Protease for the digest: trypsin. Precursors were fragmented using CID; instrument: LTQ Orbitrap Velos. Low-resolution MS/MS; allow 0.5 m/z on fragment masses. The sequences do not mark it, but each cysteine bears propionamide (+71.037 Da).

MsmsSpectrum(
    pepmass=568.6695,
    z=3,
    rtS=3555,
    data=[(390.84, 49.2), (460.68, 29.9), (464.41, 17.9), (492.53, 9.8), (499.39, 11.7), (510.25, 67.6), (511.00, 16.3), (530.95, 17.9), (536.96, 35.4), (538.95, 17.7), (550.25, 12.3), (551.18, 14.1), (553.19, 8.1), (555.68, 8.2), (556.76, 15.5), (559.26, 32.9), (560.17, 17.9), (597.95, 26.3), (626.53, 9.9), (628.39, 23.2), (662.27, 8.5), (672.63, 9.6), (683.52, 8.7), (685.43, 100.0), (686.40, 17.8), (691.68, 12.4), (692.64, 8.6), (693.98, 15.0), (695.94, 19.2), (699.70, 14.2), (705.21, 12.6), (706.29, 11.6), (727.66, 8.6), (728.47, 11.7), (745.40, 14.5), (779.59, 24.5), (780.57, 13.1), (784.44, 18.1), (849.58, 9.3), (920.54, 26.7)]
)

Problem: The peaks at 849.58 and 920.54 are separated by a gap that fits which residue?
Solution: The gap equals 70.96 and corresponds to alanine (A), which has a residue mass of 71.04.

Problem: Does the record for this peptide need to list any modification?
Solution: No, there is none to report.

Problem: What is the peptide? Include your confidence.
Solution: ITVPVPIEAVGEPVGVK
Estimated probability: 0.99

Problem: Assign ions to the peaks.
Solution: [(460.68, "b9^2+"), (499.39, "y5"), (510.25, "b5 or b10^2+"), (538.95, "b11^2+"), (597.95, "y12^2+"), (628.39, "y6"), (685.43, "y7"), (686.40, "y7 isotope"), (695.94, "y14^2+"), (745.40, "y15^2+"), (779.59, "b16^2+"), (784.44, "y8"), (849.58, "b8"), (920.54, "b9")]

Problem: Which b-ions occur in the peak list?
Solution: b8, b9, b11 and b16.

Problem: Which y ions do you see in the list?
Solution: y5, y6, y7, y8, y12, y14 and y15.